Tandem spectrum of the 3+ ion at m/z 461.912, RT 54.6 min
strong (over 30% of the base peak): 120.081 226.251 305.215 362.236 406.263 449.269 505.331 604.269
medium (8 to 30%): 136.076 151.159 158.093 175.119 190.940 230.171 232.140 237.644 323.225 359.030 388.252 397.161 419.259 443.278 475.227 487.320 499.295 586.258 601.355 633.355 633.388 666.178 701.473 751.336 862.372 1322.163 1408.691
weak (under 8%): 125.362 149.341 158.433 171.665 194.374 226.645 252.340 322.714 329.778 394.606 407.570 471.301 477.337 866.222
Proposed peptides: {"[+304.2071]-TVQFEENGR": "firm, 99%"}
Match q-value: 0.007
Species: Rattus norvegicus
Observed mass: 1382.714 Da
Peak identities: 175.12 (y1+); 232.14 (y2+); 475.23 (y4+); 604.27 (y5+); 751.34 (y6+); 406.26 (b1+); 505.33 (b2+); 633.39 (b3+); 158.09 (y1-NH3+); 586.26 (y5-H2O+); 862.37 (y7-NH3+); 487.32 (b2-H2O+); 477.34 (a2+); 120.08 (immonium F); 305.22 (tag ion)

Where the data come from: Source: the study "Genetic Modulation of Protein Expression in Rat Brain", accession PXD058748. The material is from Rattus norvegicus. The sample: material: whole brain. Digestion enzyme: trypsin. Fragmentation by HCD; spectra measured on Orbitrap Fusion.